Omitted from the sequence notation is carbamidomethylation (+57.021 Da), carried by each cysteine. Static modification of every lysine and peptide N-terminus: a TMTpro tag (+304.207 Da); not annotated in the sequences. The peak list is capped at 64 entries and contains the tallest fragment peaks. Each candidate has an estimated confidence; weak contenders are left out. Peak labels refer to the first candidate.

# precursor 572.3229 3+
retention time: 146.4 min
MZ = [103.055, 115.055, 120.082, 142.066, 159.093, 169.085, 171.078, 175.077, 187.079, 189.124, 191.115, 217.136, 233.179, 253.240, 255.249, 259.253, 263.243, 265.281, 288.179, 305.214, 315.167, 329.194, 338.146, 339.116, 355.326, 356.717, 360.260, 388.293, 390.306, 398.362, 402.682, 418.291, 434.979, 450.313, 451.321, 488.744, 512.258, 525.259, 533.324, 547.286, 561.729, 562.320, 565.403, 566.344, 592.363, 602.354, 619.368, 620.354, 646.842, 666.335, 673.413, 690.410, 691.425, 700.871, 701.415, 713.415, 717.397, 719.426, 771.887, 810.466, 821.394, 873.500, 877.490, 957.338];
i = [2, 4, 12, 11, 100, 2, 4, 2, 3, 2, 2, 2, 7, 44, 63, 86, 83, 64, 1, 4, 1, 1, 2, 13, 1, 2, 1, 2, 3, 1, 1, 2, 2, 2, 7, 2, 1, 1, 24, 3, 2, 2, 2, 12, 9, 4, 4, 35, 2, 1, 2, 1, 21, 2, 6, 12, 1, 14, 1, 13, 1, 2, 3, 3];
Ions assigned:
- immonium F, 120.082
- immonium W, 159.093
- intact tag, 305.214
- a1, 390.306
- b1, 418.291
- y1, 451.321
- b2, 533.324
- y2, 566.344
- a3, 592.363
- b3-H2O, 602.354
- b3, 620.354
- a4, 691.425
- b4-H2O, 701.415
- y3, 713.415
- b4, 719.426
- y4, 810.466
Proposed peptide: IDSVWPFDK
Est. probability: 99%
Mods: only the fixed ones
Formula: C69[13C]14H125N13[15N]4O21
Error: -6.9 ppm
Matched intensity: 38%
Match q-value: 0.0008
Order not fixed by the main ion series: none

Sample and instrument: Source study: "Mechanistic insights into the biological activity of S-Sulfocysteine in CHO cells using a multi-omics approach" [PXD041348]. Sampled organism(s): Cricetulus griseus. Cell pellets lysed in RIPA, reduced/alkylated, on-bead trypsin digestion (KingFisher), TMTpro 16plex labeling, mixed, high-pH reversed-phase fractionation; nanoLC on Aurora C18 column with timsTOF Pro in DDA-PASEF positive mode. Conditions of this sample: run type: fraction series; strain: CHO-K1 GS; material: cells; extract: tryptic peptides, high pH reversed-phase fraction; fraction: fraction 3. Digest: trypsin. Instrument used: timsTOF Pro.